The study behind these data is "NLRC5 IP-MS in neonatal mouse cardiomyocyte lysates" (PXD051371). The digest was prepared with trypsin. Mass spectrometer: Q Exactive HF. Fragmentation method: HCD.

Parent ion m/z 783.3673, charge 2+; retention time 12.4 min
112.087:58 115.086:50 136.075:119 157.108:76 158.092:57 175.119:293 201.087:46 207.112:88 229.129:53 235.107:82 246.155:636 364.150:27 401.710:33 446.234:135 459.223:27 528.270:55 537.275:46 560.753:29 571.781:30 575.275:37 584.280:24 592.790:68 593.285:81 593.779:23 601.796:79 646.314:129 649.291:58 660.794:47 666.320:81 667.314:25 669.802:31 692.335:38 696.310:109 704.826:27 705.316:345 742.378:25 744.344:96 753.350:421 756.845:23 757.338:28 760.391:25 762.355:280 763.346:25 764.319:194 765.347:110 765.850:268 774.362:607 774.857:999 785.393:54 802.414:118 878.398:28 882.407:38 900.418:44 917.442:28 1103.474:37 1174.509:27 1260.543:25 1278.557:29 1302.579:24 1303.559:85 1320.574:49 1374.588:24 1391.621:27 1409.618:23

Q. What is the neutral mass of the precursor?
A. Neutral mass: 1564.720 Da; formula: (m/z − 1.00728) × 2.

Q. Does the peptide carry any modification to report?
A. The answer is no.

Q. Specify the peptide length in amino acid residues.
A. Residue count: 13.

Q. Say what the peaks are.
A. y1+ +R (175.119), y2+ +A (246.155), y4+ +AE (446.234), y5+ +E (575.275), y6+ +A (646.314), y7+ +R (802.414), y7++ (401.710), y8+ +D (917.442), y8++ (459.223), y9++ +R (537.275), y10++ +E (601.796), y11++ +E (666.320), b2+ +YA (235.107), b3+ +E (364.150), b5+ +ER (649.291), b6+ +D (764.319), b9++ +RAE (560.753), b11+ +AE (1320.574), b11++ (660.794), b12+ +A (1391.621), b12++ (696.310), y1-H2O+ (157.108), y1-NH3+ (158.092), y2-NH3+ (229.129), y7-NH3+ (785.393), y8-NH3+ (900.418), y9-H2O++ (528.270), y10-H2O++ (592.790), y10-NH3++ (593.285), b9-NH3+ (1103.474), b10-NH3+ (1174.509), b11-NH3+ (1303.559), b12-NH3+ (1374.588), a2+ (207.112), prec-H2O++ (774.362), prec-NH3++ (774.857), int AE (201.087), immonium R-NH3 (112.087), immonium Y (136.075)

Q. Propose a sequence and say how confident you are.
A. YAEERDRAEAEAR, 99%